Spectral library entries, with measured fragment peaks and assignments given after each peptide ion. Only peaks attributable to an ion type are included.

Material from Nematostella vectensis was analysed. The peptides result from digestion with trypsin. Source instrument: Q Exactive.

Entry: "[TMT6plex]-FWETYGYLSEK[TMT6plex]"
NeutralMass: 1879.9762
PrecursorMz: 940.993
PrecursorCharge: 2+
mz: [102.055,120.081,136.075,159.091,201.123,230.170,349.243,376.275,377.238,505.317,535.320,563.317,592.348,664.363,692.359,705.433,765.406,775.390,793.405,868.499,925.517,928.475,956.468,1013.489,1088.581,1148.561,1176.553,1189.626,1289.640,1318.668,1504.750]
intensity: [2,14,13,6,2,100,9,47,23,8,4,10,16,4,17,9,3,2,12,5,11,4,6,9,8,5,8,11,6,7,7]
ann: ["imm. E","imm. F","imm. Y","imm. W","internal LS","whole tag","a1","y1","b1","y2","a2","b2","y3","a3","b3","y4","a4","b4-H2O","b4","y5","y6","a5","b5","b6","y7","a7","b7","y8","b8","y9","y10"]
Assignment confidence: 0.99

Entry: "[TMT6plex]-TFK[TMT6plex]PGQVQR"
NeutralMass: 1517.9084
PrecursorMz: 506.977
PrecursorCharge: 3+
mz: [101.071,112.087,120.081,157.108,158.092,175.119,230.170,283.139,286.150,303.176,303.222,331.217,382.208,385.220,402.245,450.291,478.285,510.266,530.304,587.324,667.351,684.376,807.547,835.542,989.617,1041.636,1089.680,1117.674,1188.699,1188.745,1199.709,1216.742]
intensity: [19,16,4,4,15,96,100,14,13,6,9,17,4,3,3,4,10,3,3,7,9,55,26,70,30,9,33,94,16,13,3,34]
ann: ["imm. Q","imm. R-NH3","imm. F","y1-H2O","y1-NH3","y1","whole tag","internal PGQ","y2-NH3","y2","a1","b1","internal PGQV","y3-NH3","y3","a2","b2","internal PGQVQ","y4","y5","y6-NH3","y6","a3","b3","b5","y7","a6","b6","y8","a7","b7-NH3","b7"]
Assignment confidence: 0.99

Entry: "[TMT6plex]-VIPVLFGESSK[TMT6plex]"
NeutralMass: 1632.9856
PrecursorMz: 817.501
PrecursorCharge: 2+
mz: [120.080,169.133,183.148,197.127,211.143,230.169,261.158,301.242,310.211,329.237,376.274,414.326,423.295,442.320,457.277,463.306,539.372,550.337,610.445,638.441,643.341,661.368,679.379,723.530,736.399,751.524,808.488,865.457,870.596,883.467,898.592,955.615,996.551,1084.654,1095.620,1171.685,1174.662,1192.672,1305.754]
intensity: [2,6,1,9,2,71,1,33,8,100,20,14,1,79,2,9,3,18,4,12,2,1,5,2,23,9,3,1,1,24,4,1,20,3,5,1,4,82,17]
ann: ["imm. F","internal PV-CO","internal IP-CO","internal PV","internal IP","whole tag","internal LF","a1","internal IPV","b1","y1","a2","internal IPVL","b2","internal PVLF","y2","b3","y3","a4","b4","internal PVLFGE","y4-H2O","y4","a5","y5","b5","parent-H2O^2","y6-H2O","a6","y6","b6","b7","y7","b8","y8","b9","y9-H2O","y9","y10"]
Assignment confidence: 0.99